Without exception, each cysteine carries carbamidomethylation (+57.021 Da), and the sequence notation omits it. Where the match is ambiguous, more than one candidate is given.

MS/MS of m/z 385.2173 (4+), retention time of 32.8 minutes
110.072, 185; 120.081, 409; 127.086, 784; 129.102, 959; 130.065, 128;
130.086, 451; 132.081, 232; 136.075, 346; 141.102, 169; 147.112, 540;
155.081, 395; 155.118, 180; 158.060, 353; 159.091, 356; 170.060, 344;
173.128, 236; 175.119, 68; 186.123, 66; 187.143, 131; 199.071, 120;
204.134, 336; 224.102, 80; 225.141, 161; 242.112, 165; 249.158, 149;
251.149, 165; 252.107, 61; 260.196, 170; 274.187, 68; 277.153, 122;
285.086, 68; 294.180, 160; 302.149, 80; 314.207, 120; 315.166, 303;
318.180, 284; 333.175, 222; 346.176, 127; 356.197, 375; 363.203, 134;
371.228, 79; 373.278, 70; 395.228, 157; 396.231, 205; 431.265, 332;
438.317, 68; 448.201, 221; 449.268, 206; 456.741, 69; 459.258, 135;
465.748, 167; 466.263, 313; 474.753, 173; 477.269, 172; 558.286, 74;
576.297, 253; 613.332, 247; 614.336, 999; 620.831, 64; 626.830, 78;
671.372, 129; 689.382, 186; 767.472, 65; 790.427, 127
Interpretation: LYSILGTTLKDEGK
Probability correct: 99%
Could also be: none
Modified residues: none
Theoretical neutral mass: 1536.8399 Da
Error: +0.1 ppm
Backbone bonds with an ion: 10 of 13
Source protein: WD repeat-containing protein 1 (WDR1, O75083)
Protein's organism: Homo sapiens
What each peak is: 147.112 = y1 +K, 204.134 = y2 +G, 333.175 = y3 +E, 448.201 = y4 +D, 576.297 = y5 +K, 689.382 = y6 +L, 790.427 = y7 +T, 474.753 = y9²⁺ +GT, 277.153 = b2 +LY, 477.269 = b4 +SI, 129.102 = y1-H2O, 130.086 = y1-NH3, 186.123 = y2-H2O, 315.166 = y3-H2O, 558.286 = y5-H2O, 671.372 = y6-H2O, 465.748 = y9-H2O²⁺, 346.176 = b3-H2O, 459.258 = b4-H2O, 249.158 = a2, 314.207 = internal-SIL, 371.228 = internal-SILG, 136.075 = immonium Y

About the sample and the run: Taxonomy: Homo sapiens. Proteins were digested with trypsin. Spectra were acquired by HCD fragmentation.